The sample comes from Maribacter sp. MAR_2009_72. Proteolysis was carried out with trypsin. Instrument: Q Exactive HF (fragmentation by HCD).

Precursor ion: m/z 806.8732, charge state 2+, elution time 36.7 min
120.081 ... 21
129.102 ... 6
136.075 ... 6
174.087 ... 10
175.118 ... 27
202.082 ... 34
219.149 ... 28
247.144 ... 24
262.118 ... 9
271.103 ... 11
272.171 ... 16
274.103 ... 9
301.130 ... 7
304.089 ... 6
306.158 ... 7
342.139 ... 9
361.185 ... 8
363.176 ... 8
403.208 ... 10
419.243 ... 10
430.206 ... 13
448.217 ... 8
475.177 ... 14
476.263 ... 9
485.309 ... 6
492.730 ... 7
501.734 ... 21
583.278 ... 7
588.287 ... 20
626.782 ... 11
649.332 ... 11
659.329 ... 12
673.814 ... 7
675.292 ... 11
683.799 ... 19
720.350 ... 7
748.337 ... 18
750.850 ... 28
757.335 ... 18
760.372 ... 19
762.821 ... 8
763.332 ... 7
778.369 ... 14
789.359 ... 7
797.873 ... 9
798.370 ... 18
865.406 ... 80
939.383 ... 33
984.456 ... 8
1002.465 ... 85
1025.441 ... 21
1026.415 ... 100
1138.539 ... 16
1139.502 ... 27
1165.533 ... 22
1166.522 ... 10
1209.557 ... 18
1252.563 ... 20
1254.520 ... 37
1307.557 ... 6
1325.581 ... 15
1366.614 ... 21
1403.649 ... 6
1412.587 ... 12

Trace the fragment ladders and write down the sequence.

Neutral mass 1611.732 Da (precursor m/z 806.8732, 2+).

Reading from the C-terminal end, the y series starts at water plus a proton (19.018):
y1 175.118: +156.100 = R
y2 306.158: +131.040 = M
y3 419.243: +113.085 = L/I
y5 649.332: +230.089 = a gap, perhaps E + T, or M + V
y6 778.369: +129.037 = E
y7 865.406: +87.037 = S
y8 1002.465: +137.059 = H
y9 1165.533: +163.068 = Y
y10 1252.563: +87.030 = S
y11 1366.614: +114.051 = N
How far from the last y ion to MH+? 246.13 = a gap, perhaps F + V

b-ion ladder, read starting at the N-terminus, from a single proton (1.007):
b2 247.144: +246.137 = a gap, perhaps F + V
b3 361.185: +114.041 = N
b4 448.217: +87.032 = S
b6 748.337: +300.120 = a gap, perhaps H + Y, or N + W

What the steps support is (246.137 Da)NSYHSE(230.089 Da)LMR; they leave the rest open. Leu and Ile weigh the same, so both are written L.

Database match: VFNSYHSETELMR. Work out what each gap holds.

246.137: VF, 246.137 by calculation
230.089: TE, 230.090 by calculation
The whole peptide comes to 1611.735 Da, against 1611.732 measured.

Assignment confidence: 99%
Peak assignments: 120.08 imm F | 136.08 imm Y | 174.09 internal NS-CO | 175.12 y1 | 202.08 internal NS | 219.15 a2 | 247.14 b2 | 262.12 internal FN | 301.13 internal YH | 306.16 y2 | 361.19 b3 | 419.24 y3 | 430.21 b4-H2O | 448.22 b4 | 492.73 y8-H2O++ | 501.73 y8++ | 626.78 y10++ | 649.33 y5 | 675.29 y11-NH3++ | 683.80 y11++ | 748.34 b6 | 757.34 y12++ | 760.37 y6-H2O | 778.37 y6 | 797.87 precursor-H2O++ | 798.37 precursor-NH3++ | 865.41 y7 | 984.46 y8-H2O | 1002.47 y8 | 1165.53 y9 | 1252.56 y10 | 1366.61 y11